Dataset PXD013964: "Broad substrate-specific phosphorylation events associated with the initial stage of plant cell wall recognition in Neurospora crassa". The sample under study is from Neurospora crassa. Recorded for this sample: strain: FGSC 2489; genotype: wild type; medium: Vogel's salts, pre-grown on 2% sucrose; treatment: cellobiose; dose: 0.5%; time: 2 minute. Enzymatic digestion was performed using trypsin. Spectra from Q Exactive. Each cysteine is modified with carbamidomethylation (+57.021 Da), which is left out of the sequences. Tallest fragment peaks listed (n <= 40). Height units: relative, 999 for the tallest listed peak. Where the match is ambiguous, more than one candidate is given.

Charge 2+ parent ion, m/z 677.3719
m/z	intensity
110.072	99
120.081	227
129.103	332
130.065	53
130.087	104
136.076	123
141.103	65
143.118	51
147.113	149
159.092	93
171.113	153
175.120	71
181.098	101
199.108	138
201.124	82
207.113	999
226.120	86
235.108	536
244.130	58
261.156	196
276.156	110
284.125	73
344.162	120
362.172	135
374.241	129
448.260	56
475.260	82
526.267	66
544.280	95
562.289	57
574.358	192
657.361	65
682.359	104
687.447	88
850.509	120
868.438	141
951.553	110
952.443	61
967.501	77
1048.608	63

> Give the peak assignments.
147.113  y1
261.156  y2
374.241  y3
574.358  y5
687.447  y6
850.509  y7
951.553  y8
1048.608  y9
235.108  b2
129.103  y1-H2O
130.087  y1-NH3
244.130  y2-NH3
207.113  a2
171.113  PT-CO internal
181.098  PT-H2O internal
199.108  PT internal
201.124  IS internal
344.162  PTY-H2O internal
362.172  PTY internal
475.260  PTYI internal
562.289  PTYIS internal
120.081  immonium F
136.076  immonium Y

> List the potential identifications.
  SFAPTYISIINK - confident, 99%

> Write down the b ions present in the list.
b2.

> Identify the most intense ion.
Ion a2 is the peak at m/z 207.113: the first 2 residues (SF), charge 1+, minus CO.